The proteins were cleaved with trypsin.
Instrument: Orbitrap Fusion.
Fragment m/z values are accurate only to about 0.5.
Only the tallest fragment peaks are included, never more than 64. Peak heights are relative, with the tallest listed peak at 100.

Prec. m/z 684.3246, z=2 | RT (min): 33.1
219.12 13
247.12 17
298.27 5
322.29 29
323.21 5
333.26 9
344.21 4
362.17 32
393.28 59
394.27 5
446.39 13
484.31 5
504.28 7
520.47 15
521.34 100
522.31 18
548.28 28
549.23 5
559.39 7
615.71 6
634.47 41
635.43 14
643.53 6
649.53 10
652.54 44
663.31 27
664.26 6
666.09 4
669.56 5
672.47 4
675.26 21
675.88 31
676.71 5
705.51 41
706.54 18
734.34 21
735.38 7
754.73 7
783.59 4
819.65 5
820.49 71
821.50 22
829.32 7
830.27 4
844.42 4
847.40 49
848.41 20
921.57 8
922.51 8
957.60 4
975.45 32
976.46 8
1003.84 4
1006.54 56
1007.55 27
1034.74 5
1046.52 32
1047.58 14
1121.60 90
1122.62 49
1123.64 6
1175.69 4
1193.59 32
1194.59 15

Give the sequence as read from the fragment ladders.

From precursor m/z 684.3246 and charge 2+, the neutral mass comes to 1366.635 Da.

y series (read from the C-terminus; start 19.018, water plus a proton):
y2 322.29: +303.27 = a gap that could be F + R, or M(+15.99) + R
y3 393.28: +70.99 = A
y4 521.34: +128.06 = K/Q
y5 634.47: +113.13 = L/I
y6 705.51: +71.04 = A
y7 820.49: +114.98 = D
y8 1006.54: +186.05 = W
y9 1121.60: +115.06 = D
Remainder from the last y ion to MH+: 246.04 = a gap that could be D + M, or F + V, or M(+15.99) + V

Reading the b ions from the N-terminus, with a proton (1.007) as the start:
b2 247.12: +246.11 = a gap that could be D + M, or F + V, or M(+15.99) + V
b3 362.17: +115.05 = D
b4 548.28: +186.11 = W
b5 663.31: +115.03 = D
b6 734.34: +71.03 = A
b7 847.40: +113.06 = L/I
b8 975.45: +128.05 = K/Q
b9 1046.52: +71.07 = A
b10 1193.59: +147.07 = F
Whole peptide (MH+, less water) minus the last b ion: 156.04 = R

Putting the steps together: <246.11>DWDAL(K/Q)AFR. This is not a full sequence. L is written for L/I.

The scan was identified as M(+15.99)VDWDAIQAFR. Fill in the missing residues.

- M(+15.99)V: calculated 246.104, observed 246.11
Whole peptide: calculated 1366.634 Da, measured 1366.635.

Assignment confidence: confident, 99%
Annotated peaks:
- y4+, 521.34
- y9+, 1121.60
- y7+, 820.49
- y3+, 393.28
- y8+, 1006.54
- b7+, 847.40
- y9+ iso1, 1122.62
- y5+, 634.47
- y6+, 705.51
- b10+, 1193.59
- b8+, 975.45
- b9+, 1046.52
- b3+, 362.17
- y2+, 322.29
- b4+, 548.28
- b5+, 663.31
- y8+ iso1, 1007.55
- y7+ iso1, 821.50
- b6+, 734.34
- prec-H2O++, 675.26
- b7+ iso1, 848.41
- y6+ iso1, 706.54
- y4+ iso1, 522.31
- b2+, 247.12
- b10+ iso1, 1194.59
- b9+ iso1, 1047.58
- y5+ iso1, 635.43
- a2+, 219.12
- b8+ iso1, 976.46
- b7-H2O+, 829.32
- b6+ iso1, 735.38
- y4-NH3+, 504.28
- b5+ iso1, 664.26
- b4+ iso1, 549.23
- y3+ iso1, 394.27
- b7-H2O+ iso1, 830.27
- b10-H2O+, 1175.69
- b8-H2O+, 957.60
- b3-H2O+, 344.21